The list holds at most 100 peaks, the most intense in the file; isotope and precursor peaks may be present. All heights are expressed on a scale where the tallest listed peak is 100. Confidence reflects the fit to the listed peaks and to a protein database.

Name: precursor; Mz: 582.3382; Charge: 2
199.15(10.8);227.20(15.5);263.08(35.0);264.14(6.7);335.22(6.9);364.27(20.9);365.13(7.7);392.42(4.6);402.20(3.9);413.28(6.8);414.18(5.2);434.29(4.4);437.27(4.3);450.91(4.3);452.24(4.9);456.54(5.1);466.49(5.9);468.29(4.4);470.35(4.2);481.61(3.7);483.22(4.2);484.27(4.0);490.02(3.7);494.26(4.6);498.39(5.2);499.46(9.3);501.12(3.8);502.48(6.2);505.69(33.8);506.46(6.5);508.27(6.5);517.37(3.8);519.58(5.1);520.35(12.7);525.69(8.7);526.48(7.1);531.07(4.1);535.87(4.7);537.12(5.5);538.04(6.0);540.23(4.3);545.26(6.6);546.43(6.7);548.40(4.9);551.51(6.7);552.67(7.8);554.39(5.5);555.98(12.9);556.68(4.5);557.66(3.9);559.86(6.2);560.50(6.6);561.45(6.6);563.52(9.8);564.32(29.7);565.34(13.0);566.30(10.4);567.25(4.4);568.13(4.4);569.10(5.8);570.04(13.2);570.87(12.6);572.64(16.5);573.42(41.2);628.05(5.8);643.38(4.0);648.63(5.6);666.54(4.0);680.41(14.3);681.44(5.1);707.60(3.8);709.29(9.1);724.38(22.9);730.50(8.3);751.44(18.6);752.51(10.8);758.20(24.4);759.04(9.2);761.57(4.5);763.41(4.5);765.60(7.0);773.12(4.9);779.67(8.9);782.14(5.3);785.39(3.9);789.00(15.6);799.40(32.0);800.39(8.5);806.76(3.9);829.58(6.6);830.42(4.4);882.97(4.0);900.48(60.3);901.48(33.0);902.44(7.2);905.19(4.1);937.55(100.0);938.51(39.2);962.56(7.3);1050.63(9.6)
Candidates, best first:
#1 ILGEAVFVTSK: high
Mods: none
Intensity explained: 31%
Backbone bonds with an ion: 6 of 10
Precursor neutral mass: 1162.662 Da
Order not fixed by the main ion series: G3-E4, V6-F7, T9-K11
Ion assignments: 937.55: y9; 573.42: precursor-H2O++; 938.51: y9 M+1; 564.32: y5-NH3; 751.44: y7; 227.20: b2; 680.41: y6; 752.51: y7 M+1; 199.15: a2; 1050.63: y10; 730.50: b7; 335.22: y3; 413.28: b4; 829.58: b8; 681.44: y6 M+1; 434.29: y4; 830.42: b8 M+1

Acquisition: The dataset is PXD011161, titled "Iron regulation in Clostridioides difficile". The sample is from Clostridioides difficile 050-P50-2011. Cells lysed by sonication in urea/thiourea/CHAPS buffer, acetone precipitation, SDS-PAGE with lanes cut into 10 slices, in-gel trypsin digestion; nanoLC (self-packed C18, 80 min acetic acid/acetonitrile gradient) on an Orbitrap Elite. The sample: material: cells (cytoplasmic proteome); genotype: wild type; treatment: low iron; dose: 0.2 µM iron; time: exponential growth phase; medium: Clostridium difficile minimal medium (CDMM). Peptides were generated by digestion with trypsin. Mass spectrometer: LTQ Orbitrap Elite. Fragmentation method: CID. Fragments were measured at unit resolution, so match them within 0.5 m/z.